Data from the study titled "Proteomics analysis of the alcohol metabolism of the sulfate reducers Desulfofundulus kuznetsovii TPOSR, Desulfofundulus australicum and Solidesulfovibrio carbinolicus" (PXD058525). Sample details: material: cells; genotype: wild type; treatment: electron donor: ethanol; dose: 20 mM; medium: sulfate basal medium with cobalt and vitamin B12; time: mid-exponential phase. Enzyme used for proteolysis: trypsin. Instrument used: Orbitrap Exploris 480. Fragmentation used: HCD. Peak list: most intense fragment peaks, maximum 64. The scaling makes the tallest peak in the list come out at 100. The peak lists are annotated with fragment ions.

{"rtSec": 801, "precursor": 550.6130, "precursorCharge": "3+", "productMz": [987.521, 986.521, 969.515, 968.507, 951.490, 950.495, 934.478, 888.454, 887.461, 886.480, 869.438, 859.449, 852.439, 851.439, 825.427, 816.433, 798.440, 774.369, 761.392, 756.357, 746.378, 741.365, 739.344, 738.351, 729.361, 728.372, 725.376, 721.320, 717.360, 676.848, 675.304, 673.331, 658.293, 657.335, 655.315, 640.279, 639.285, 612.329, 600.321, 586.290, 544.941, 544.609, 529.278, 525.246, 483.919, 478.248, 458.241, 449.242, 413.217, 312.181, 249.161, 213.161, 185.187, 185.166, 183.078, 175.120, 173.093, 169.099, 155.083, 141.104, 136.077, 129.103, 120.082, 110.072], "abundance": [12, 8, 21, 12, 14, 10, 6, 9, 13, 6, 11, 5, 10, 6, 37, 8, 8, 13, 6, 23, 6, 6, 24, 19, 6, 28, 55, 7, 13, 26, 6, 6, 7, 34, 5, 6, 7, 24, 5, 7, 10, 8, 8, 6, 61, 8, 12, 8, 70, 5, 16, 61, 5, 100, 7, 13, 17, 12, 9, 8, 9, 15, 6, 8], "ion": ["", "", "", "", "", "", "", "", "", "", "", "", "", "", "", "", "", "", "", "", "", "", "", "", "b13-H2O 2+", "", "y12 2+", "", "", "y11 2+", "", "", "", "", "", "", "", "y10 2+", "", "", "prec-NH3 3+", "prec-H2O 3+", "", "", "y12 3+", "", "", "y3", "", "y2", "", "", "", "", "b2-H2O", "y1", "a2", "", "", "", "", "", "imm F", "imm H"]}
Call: EAPESVRGDLFHHR
Assignment confidence: good
Mods: none; Elemental formula: C71H108N24O22; Precursor mass error: +6.2 ppm; Intensity explained: 25%; Bond coverage: 6 of 13; Source protein: SAM-dependent methyltransferase (C3Y92_20415, A0A4P6HVT1); Observed mass: 1648.817 Da